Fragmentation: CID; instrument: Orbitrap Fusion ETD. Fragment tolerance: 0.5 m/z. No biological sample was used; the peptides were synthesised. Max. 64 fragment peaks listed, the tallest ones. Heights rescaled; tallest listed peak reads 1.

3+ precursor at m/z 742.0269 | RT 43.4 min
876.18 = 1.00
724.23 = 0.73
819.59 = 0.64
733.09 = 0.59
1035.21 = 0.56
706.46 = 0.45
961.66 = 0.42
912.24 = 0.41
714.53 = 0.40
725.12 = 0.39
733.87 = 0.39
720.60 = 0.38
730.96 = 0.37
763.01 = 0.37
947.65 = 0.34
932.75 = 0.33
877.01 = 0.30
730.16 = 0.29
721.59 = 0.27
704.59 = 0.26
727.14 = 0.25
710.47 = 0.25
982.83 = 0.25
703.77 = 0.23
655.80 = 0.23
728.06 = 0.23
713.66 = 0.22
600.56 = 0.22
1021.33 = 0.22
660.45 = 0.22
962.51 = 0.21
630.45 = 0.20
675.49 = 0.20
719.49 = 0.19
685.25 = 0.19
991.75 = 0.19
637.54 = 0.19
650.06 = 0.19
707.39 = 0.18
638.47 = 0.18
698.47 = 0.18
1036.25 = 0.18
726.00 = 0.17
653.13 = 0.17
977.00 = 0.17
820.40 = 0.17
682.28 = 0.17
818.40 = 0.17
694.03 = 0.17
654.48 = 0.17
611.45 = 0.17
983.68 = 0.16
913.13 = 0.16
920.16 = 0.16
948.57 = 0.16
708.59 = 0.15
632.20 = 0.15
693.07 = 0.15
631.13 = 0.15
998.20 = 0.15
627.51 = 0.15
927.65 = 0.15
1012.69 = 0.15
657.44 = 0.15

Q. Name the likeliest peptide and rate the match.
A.
1) SGDTLLLLHHGDFSAEEVFH (firm, 99%)

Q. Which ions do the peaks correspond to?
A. 660.45 = y5 | 818.40 = y7 | 706.46 = y12++ | 763.01 = y13++ | 819.59 = y14++ | 876.18 = y15++ | 932.75 = y16++ | 630.45 = b12++ | 912.24 = b17++ | 961.66 = b18++ | 1035.21 = b19++

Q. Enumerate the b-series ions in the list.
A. b12, b17, b18 and b19.

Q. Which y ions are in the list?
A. y5, y7, y12, y13, y14, y15 and y16.

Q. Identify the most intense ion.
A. Ion: y15++. m/z: 876.18. Corresponds to the last 15 residues (LLLHHGDFSAEEVFH), charge 2+.

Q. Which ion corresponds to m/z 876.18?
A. m/z 876.18: y15++, the last 15 residues (LLLHHGDFSAEEVFH), charge 2+.